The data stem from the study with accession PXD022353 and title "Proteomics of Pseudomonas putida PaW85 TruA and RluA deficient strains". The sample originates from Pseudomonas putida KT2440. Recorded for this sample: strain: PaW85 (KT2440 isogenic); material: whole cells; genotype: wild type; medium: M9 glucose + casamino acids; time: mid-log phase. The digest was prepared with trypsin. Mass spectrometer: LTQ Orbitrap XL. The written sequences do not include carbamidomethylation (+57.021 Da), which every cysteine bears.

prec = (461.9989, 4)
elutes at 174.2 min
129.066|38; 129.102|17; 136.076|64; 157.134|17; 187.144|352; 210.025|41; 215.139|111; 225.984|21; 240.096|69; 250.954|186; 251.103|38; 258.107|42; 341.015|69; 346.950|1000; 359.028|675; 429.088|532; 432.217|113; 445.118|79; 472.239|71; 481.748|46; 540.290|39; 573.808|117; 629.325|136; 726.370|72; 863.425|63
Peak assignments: {"y5+": 540.290, "y6+ +W": 726.370, "y7+ +H": 863.425, "y7++": 432.217, "y8++ +V": 481.748, "y10++ +AI": 573.808, "b2+ +TI": 215.139, "b4+ +EQ": 472.239, "y1-H2O+": 129.102, "y11-NH3++": 629.325, "a2+": 187.144}
Call: TIEQVQAIVHWANAHK
Probability: 0.90
Modified residues: none
Monoisotopic mass: 1843.9693 Da
Error: -1.5 ppm
Intensity explained: 28%
Cleavages seen: 7 of 15
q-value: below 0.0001
Organism: Pseudomonas putida
Measured neutral mass: 1843.966 Da
Stretches of unproven order: T1-I2, E3-Q4, V5-Q6, A7-I8, A12-K16